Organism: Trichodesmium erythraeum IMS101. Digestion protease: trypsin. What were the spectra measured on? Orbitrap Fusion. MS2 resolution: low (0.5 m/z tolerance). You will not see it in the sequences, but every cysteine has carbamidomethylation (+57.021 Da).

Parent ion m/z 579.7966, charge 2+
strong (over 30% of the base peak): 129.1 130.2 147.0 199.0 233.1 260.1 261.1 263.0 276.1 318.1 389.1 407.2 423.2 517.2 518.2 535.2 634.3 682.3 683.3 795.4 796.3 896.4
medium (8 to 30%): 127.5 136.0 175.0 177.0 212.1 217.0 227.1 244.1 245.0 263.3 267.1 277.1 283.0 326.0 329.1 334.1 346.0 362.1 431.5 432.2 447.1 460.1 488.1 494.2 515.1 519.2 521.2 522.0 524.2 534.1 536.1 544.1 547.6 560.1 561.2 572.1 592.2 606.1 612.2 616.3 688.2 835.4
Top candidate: M[+15.9949]DTLFQFLK
Estimated confidence: 99%
Modifications: oxidation on M1
Calculated monoisotopic mass: 1157.5791 Da
Share of listed intensity explained: 31%
Cleavages seen: 7 of 8
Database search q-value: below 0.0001
Protein match: N-acetyltransferase domain-containing protein (Tery_3479, Q10YV5)
Organism: Trichodesmium erythraeum
Assignments:
147.0,y1
260.1,y2
407.2,y3
535.2,y4
682.3,y5
795.4,y6
896.4,y7
263.0,b2
389.1,y3-H2O
346.0,b3-H2O
683.3,y5 M+1
796.3,y6 M+1